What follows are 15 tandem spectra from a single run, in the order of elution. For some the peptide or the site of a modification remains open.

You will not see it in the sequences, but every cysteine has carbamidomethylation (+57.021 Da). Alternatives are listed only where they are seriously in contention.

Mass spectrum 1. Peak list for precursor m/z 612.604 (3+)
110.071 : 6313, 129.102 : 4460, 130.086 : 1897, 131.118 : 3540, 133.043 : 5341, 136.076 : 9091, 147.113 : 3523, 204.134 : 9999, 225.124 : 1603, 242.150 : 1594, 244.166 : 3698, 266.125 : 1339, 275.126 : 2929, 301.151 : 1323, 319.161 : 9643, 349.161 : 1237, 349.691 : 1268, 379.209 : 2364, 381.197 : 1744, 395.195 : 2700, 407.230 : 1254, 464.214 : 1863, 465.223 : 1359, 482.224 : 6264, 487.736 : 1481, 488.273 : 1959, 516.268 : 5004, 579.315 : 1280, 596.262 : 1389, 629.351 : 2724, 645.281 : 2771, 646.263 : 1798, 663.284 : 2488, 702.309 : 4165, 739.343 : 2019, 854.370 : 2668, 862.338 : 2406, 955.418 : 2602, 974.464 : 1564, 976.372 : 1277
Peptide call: LQHHICANCGYYN(+0.98)GK
Confidence: confident
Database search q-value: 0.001
Source protein: Large ribosomal subunit protein bL32 (rpmF, A0A857DFU1)
Ion assignments: imm(H) 110.071, y1-H2O 129.102, y1-NH3 130.086, imm(C(cam)) 133.043, imm(Y) 136.076, y1 147.113, y2 204.134, b2-NH3 225.124, b2 242.150, QH internal 266.125, HH internal 275.126, y3-H2O 301.151, y3 319.161, b3 379.209, b6++ 395.195, y4-H2O 464.214, y4 482.224, b8++ 487.736, a4 488.273, b4 516.268, b10++ 596.262, b5 629.351, y5 645.281, y6 702.309, y7 862.338, b8 974.464

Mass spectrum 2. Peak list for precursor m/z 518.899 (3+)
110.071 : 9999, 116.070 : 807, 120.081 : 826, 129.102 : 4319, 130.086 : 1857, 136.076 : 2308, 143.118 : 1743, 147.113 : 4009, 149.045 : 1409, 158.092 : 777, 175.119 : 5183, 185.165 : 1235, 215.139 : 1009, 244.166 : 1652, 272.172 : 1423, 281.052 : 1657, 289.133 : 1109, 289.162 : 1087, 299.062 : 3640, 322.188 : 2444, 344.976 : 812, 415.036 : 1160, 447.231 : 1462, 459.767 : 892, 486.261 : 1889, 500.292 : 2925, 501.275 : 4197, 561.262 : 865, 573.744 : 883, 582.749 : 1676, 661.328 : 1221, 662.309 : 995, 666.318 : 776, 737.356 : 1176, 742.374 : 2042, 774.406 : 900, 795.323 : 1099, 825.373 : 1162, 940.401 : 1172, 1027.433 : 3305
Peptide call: VAGYHSDYTE(+14.02)ENR
Confidence: possible
Lower-ranked matches: VAGYHSDYTEE(+14.02)NR (possible)
Too few site-determining ions to place the modification firmly.
Source protein: Preprotein translocase subunit TatB (GQ588_13090, A0A857DMM5)
Ion assignments (top candidate): imm(H) 110.071, imm(Y) 136.076, a2 143.118, y1-NH3 158.092, y1 175.119, y2 289.162, y4 561.262, y9-H2O++ 573.744, y9++ 582.749, y5 662.309, y6 825.373, y7 940.401, y8 1027.433

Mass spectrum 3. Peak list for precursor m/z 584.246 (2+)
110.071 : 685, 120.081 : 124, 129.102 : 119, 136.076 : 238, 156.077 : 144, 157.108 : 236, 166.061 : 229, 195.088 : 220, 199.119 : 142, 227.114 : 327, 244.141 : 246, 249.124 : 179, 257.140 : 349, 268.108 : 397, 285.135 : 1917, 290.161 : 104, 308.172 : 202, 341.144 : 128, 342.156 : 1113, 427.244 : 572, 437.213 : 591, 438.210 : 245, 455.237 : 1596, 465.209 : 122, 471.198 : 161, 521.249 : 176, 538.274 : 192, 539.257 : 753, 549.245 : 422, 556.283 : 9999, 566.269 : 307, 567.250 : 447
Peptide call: no peptide assigned

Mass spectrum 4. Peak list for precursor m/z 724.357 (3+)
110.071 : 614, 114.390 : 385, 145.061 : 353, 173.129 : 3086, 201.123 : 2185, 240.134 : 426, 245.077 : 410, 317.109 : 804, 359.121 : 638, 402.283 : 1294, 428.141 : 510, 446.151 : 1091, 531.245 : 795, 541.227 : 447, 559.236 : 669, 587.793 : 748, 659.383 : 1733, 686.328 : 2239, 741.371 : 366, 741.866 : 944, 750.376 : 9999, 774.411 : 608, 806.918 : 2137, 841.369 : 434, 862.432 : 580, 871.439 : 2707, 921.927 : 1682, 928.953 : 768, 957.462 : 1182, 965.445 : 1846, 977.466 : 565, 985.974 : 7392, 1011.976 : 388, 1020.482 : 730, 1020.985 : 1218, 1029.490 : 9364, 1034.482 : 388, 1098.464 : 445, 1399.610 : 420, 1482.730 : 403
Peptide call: no reliable match

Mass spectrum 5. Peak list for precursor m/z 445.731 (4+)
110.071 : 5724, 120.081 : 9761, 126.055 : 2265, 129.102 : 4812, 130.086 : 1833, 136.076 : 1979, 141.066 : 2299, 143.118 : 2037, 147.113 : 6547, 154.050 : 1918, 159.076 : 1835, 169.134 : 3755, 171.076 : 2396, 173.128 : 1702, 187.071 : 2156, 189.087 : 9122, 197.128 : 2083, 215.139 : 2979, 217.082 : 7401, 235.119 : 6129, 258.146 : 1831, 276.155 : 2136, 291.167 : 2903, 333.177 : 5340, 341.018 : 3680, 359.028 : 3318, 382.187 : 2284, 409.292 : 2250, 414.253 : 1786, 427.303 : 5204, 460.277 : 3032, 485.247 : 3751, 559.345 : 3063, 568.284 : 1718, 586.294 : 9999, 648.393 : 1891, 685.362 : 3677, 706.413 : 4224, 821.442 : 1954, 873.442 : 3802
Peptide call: SEIPHFPVSTVTGHSGK
Confidence: probable
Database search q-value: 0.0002
Source protein: Purine nucleoside phosphorylase (GQ588_07020, A0A857DGG7)
Specificity: one end was not made by the enzyme
Ion assignments: imm(H) 110.071, imm(F) 120.081, y1-H2O 129.102, y1-NH3 130.086, TG-H2O internal 141.066, y1 147.113, TG internal 159.076, PV-CO internal 169.134, a2 189.087, PV internal 197.128, b2 217.082, PH internal 235.119, VTG internal 258.146, y3 291.167, PHF internal 382.187, y5 485.247, y6-H2O 568.284, y6 586.294, y7 685.362, y9 873.442

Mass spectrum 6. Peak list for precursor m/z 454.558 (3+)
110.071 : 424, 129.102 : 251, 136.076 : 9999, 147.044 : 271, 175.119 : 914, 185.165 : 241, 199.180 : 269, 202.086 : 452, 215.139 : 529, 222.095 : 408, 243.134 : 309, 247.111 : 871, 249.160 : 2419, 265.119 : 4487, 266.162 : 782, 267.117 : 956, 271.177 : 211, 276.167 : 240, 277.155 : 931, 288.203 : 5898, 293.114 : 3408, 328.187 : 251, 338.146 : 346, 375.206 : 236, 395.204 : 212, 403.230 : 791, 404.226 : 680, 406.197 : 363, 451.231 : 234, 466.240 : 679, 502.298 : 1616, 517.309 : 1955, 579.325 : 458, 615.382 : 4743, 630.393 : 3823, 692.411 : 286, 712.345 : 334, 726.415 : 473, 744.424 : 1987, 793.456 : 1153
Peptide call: MYELLAEHKPM
Confidence: unlikely
Ion assignments: imm(H) 110.071, imm(Y) 136.076, y2 247.111, a2 267.117, AEH internal 338.146, y3 375.206, EHK internal 395.204, YEL internal 406.197, LAEH internal 451.231, AEHK internal 466.240, y6 712.345

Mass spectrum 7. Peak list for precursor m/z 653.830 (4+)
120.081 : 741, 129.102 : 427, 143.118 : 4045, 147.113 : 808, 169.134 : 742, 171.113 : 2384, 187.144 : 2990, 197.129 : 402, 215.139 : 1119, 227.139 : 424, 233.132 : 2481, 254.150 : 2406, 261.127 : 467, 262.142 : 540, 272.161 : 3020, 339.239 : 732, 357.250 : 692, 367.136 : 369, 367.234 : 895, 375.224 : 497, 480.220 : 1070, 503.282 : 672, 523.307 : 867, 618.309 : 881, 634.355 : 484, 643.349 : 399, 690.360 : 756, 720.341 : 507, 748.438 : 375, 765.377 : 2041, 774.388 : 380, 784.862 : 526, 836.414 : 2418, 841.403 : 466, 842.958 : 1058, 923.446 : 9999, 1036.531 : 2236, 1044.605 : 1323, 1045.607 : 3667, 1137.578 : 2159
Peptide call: N(+0.98)HNIPLLQIETDYSDADRQQIK
Confidence: possible
Lower-ranked matches: NHN(+0.98)IPLLQIETDYSDADRQQIK (unlikely)
Too few site-determining ions to place the modification firmly.
Source protein: 2-hydroxyacyl-CoA dehydratase (GQ588_12615, A0A857DJ96)
Ion assignments (top candidate): y1-H2O 129.102, y1 147.113, b3 367.136, b4 480.220, b6 690.360, y12++ 720.341, y13++ 784.862, y14++ 841.403

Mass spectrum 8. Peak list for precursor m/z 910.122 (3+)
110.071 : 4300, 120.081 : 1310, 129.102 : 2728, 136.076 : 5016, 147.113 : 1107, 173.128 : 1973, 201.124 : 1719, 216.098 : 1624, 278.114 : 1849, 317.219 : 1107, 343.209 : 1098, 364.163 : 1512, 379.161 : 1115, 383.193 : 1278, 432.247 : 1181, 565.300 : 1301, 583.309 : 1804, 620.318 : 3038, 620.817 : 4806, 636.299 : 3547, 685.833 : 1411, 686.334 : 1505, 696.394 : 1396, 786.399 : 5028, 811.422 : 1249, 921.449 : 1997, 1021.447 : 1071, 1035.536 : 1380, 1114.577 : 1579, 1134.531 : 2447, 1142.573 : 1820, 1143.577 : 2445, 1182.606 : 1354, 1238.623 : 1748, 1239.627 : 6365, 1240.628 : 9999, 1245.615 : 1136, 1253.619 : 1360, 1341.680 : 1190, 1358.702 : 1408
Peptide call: KQEIYDEDLHVLMGTGIPEQN(+0.98)GIK
Confidence: probable
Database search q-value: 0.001
Source protein: 2-isopropylmalate synthase (leuA, A0A857DJ76)
Ion assignments: imm(H) 110.071, b2-H2O++ 120.081, y1-H2O 129.102, imm(Y) 136.076, y1 147.113, GTG internal 216.098, y3 317.219, y4 432.247, b10++ 636.299, b11++ 685.833, b11++ isotope 686.334, y7 786.399, b8 1021.447, y11 1114.577, b9 1134.531, y12 1245.615, y13-NH3 1341.680, y13 1358.702

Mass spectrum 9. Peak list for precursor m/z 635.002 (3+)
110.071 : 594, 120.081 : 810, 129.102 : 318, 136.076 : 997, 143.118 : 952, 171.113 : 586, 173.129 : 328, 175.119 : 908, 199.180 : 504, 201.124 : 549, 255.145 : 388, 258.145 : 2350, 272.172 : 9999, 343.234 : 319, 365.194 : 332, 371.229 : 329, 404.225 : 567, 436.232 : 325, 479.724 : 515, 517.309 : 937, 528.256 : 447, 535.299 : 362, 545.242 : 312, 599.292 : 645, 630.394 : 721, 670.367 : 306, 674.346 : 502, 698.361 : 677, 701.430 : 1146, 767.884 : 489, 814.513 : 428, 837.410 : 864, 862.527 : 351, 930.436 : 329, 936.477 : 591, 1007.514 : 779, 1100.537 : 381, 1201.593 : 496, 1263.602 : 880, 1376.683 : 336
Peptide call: GPAM(+15.99)SRQE(+14.02)AMLAILTGAR
Confidence: unlikely
Lower-ranked matches: GPAM(+15.99)SR(+14.02)QEAMLAILTGAR (unlikely)
Too few site-determining ions to place the modification firmly.
Ion assignments (top candidate): y1 175.119, y4 404.225, b9++ 479.724, y5 517.309, b10++ 545.242, y6 630.394, y7 701.430, y8 814.513

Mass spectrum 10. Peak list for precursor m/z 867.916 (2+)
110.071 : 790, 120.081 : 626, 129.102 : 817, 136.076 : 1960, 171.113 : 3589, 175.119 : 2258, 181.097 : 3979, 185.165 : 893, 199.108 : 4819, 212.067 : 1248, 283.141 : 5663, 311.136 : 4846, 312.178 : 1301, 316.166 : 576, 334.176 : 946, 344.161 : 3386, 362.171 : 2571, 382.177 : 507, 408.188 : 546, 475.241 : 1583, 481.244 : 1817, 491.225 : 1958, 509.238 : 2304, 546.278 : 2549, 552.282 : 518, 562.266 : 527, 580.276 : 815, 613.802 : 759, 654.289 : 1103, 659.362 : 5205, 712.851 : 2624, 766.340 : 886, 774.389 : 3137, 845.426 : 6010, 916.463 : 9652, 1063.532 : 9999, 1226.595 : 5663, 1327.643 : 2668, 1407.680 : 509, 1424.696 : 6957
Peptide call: GN(-17.03)GVPTYFAADIAYHR
Confidence: likely
Ion assignments: imm(H) 110.071, imm(F) 120.081, imm(Y) 136.076, PT-CO internal 171.113, y1 175.119, PT-H2O internal 181.097, PT internal 199.108, b3 212.067, a4 283.141, b4 311.136, y2 312.178, PTY-H2O internal 344.161, PTY internal 362.171, YFA internal 382.177, b5 408.188, y3 475.241, a6 481.244, b6-H2O 491.225, b6 509.238, y4 546.278, PTYFA internal 580.276, y10++ 613.802, b7-H2O 654.289, y5 659.362, y12++ 712.851, y6 774.389, y7 845.426, y8 916.463, y9 1063.532, y10 1226.595, y11 1327.643, y12-NH3 1407.680, y12 1424.696

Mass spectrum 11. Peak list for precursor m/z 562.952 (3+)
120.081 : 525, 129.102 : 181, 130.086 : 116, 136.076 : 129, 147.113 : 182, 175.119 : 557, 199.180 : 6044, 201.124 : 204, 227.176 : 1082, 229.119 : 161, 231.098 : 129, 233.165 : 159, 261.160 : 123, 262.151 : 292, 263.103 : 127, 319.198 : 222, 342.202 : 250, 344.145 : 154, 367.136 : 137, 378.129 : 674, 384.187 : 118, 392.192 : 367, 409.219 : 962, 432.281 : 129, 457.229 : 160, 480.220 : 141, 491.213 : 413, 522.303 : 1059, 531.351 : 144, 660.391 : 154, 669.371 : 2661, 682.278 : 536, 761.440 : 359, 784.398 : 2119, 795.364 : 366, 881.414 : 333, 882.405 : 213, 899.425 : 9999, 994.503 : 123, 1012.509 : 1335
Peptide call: N(+0.98)NHISDIMTEVITAK
Confidence: possible
Lower-ranked matches: NN(+0.98)HISDIMTEVITAK (possible)
Too few site-determining ions to place the modification firmly.
Source protein: MBL fold metallo-hydrolase (GQ588_04805, A0A857DI53)
Ion assignments (top candidate): y1-H2O 129.102, y1-NH3 130.086, y1 147.113, y2-NH3 201.124, y3 319.198, b3 367.136, y4 432.281, b4 480.220, y5 531.351, y6 660.391, b6 682.278, y7 761.440, b7 795.364

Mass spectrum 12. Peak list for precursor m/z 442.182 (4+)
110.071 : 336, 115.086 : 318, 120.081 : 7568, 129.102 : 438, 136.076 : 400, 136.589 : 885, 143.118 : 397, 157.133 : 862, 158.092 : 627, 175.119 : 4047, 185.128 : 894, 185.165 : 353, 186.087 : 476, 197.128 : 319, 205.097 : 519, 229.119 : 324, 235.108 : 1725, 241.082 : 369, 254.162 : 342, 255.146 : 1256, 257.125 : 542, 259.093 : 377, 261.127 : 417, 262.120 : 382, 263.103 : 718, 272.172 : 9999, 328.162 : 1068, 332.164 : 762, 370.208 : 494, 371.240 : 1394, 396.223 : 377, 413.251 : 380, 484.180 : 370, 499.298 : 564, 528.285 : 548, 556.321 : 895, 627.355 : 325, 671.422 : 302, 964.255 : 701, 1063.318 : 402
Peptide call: DFEFNEEVFGGAVPR, carrying an iron(III) ion in place of three protons (+52.911 Da) at an undetermined site
Confidence: probable
Source protein: Elongation factor G (GQ588_08695, A0A857DHC2)
Ion assignments: imm(F) 120.081, y2++ 136.589, y1-NH3 158.092, y1 175.119, GGA internal 186.087, VP internal 197.128, FG internal 205.097, EV internal 229.119, a2 235.108, y2-H2O 254.162, y2-NH3 255.146, FN internal 262.120, b2 263.103, y2 272.172, y3 371.240, y5 499.298, y6 556.321, b7 964.255, b8 1063.318

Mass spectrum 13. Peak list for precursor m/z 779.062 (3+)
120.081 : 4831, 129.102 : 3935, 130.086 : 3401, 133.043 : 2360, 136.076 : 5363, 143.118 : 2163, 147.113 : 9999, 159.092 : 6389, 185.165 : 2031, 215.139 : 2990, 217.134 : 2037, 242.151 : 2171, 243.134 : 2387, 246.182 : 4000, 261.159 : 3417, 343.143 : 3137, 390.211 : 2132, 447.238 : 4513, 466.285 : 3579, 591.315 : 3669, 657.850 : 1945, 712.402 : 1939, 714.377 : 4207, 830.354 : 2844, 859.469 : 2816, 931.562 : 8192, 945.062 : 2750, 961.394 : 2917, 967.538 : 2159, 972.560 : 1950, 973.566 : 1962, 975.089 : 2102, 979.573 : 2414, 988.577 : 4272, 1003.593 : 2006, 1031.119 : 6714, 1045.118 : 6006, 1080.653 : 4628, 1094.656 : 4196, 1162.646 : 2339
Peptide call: LEN(+0.98)GTNAEMVICAPFTALAALK
Confidence: likely
Lower-ranked matches: LENGTN(+0.98)AEMVICAPFTALAALK (unlikely)
Too few site-determining ions to place the modification firmly.
Source protein: Triosephosphate isomerase (tpiA, A0A857DL47)
Ion assignments (top candidate): imm(F) 120.081, y1-H2O 129.102, y1-NH3 130.086, imm(C(cam)) 133.043, y1 147.113, a2 215.139, b2 243.134, y9++ 466.285, b8 830.354, y9 931.562, b9 961.394

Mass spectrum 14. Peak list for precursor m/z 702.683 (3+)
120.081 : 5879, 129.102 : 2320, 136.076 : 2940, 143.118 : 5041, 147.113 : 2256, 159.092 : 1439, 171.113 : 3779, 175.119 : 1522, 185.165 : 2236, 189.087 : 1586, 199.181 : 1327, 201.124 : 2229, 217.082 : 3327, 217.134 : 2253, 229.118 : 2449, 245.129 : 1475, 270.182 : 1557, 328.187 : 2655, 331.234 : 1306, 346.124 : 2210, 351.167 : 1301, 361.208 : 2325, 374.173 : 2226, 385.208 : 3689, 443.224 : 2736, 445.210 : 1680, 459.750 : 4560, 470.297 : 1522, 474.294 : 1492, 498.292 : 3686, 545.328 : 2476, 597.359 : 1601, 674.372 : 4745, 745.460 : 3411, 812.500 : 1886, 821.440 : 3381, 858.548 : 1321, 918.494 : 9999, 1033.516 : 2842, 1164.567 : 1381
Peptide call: GLVDLVSEEMDPFEALAE(+14.02)K
Confidence: probable
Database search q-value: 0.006
Source protein: 2-hydroxyacyl-CoA dehydratase (GQ588_12615, A0A857DJ96)
Ion assignments: imm(F) 120.081, y1-H2O 129.102, a2 143.118, y1 147.113, b2 171.113, SE-CO internal 189.087, DL-CO internal 201.124, SE internal 217.082, PF-CO internal 217.134, DL internal 229.118, PF internal 245.129, b3 270.182, LVD internal 328.187, SEE internal 346.124, y3 361.208, PFE internal 374.173, b4 385.208, PFEA internal 445.210, y8++ 459.750, a5 470.297, y4 474.294, b5 498.292, y5 545.328, b6 597.359, y6 674.372, y7 821.440, y8 918.494, y9 1033.516, y10 1164.567

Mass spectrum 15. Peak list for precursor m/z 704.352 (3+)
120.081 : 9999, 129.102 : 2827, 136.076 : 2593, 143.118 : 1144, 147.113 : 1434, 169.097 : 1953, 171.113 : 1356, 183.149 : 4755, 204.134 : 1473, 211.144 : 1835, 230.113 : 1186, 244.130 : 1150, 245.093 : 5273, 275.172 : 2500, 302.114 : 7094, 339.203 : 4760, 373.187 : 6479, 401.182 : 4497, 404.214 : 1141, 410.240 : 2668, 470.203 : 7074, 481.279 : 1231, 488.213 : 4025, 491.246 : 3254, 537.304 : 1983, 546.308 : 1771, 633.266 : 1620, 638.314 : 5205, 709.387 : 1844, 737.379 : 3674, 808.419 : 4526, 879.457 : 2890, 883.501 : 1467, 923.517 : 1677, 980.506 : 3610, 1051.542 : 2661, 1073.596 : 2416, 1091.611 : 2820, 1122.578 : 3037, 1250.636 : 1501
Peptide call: FN(-17.03)GVSYPIQAATAAVFSEAGK
Confidence: likely
Ion assignments: imm(F) 120.081, y1-H2O 129.102, imm(Y) 136.076, AV-CO internal 143.118, y1 147.113, AV internal 171.113, PI-CO internal 183.149, y2 204.134, PI internal 211.144, GVS internal 244.130, b2 245.093, y3 275.172, b3 302.114, PIQ internal 339.203, a4 373.187, b4 401.182, y4 404.214, PIQA internal 410.240, b5-H2O 470.203, PIQAA internal 481.279, b5 488.213, y5 491.246, b6-H2O 633.266, y6 638.314, y7 737.379, y8 808.419, y9 879.457, y10 980.506, y11 1051.542, y12 1122.578, y13 1250.636

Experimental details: The sample comes from Dehalobacter restrictus. Protease used: trypsin. Tandem mass spectra were obtained on Orbitrap Exploris 480 by means of HCD fragmentation.